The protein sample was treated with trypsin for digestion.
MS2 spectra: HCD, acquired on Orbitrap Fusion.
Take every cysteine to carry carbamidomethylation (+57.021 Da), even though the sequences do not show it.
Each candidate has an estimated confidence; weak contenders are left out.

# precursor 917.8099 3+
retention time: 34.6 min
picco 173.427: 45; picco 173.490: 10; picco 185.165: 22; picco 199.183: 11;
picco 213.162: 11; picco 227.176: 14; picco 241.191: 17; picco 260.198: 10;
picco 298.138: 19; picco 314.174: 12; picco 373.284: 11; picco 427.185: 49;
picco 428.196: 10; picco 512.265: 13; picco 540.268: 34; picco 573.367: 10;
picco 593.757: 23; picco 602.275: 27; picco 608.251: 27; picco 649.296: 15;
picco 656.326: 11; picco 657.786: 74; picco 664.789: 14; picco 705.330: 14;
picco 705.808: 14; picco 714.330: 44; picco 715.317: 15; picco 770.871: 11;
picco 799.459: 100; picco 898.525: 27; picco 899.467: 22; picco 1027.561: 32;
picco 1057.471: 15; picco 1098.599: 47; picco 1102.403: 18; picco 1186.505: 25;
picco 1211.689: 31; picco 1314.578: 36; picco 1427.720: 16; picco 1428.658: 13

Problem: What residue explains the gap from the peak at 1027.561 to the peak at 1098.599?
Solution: The separation is 71.038, consistent with alanine (A) at residue mass 71.037.

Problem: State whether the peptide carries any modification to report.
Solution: Yes, specifically oxidation on M4.

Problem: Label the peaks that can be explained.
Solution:
y2+ +LK	260.198
y3+ +I	373.284
y5+ +AE	573.367
y7+ +PE	799.459
y8+ +V	898.525
y9+ +E	1027.561
y10+ +A	1098.599
y11+ +L	1211.689
b2+ +VL	213.162
b10+	1057.471
b11+ +E	1186.505
b11++	593.757
b12+ +Q	1314.578
b12++	657.786
b13++ +L	714.330
b14++ +L	770.871
b13-H2O++	705.330
b13-NH3++	705.808
a2+	185.165
internal LL-CO	199.183
internal LL	227.176
internal LAE	314.174
internal PEAE	427.185
internal PEAEI	540.268

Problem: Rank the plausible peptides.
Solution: {"VLGM[+15.9949]DHTETGEQLLLAEVPEAEILK": "confident, 99%"}

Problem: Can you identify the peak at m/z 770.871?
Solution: Peak m/z 770.871 -> b14++: the first 14 residues (VLGMDHTETGEQLL), charge 2+.

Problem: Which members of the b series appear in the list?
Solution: b2, b10, b11, b12, b13 and b14.